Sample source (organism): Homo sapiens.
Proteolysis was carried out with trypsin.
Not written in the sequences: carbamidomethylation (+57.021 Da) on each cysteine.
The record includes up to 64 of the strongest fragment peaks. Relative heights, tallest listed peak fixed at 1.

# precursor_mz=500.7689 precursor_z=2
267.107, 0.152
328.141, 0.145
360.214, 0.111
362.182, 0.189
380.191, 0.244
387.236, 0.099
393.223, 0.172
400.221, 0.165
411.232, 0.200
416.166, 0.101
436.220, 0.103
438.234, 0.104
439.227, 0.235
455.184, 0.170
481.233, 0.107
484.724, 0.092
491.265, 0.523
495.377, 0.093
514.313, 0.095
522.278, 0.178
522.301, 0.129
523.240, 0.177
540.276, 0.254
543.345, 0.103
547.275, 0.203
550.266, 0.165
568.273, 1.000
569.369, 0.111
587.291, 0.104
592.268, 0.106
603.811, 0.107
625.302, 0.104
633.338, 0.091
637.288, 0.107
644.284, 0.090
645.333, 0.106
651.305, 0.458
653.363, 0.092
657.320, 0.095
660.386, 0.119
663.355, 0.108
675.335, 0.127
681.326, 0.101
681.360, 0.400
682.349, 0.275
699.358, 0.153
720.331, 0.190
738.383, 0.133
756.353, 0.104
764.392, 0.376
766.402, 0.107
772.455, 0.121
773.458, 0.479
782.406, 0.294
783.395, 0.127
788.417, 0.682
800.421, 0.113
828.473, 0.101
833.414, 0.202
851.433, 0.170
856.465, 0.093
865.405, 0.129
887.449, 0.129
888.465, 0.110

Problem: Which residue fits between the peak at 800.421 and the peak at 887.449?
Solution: It works out to 87.028, which fits serine (S) (residue mass 87.032).

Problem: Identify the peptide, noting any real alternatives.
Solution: LSTHELTSL (confidence 99%)

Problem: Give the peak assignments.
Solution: 568.273: b5, 681.360: b6, 764.392: b7-18, 782.406: b7, 540.276: a5, 380.191: internal HEL, 439.227: b4, 362.182: internal HEL-18, 851.433: b8-18, 550.266: b5-18, 699.358: y6, 887.449: y8, 800.421: y7, 663.355: b6-18, 653.363: a6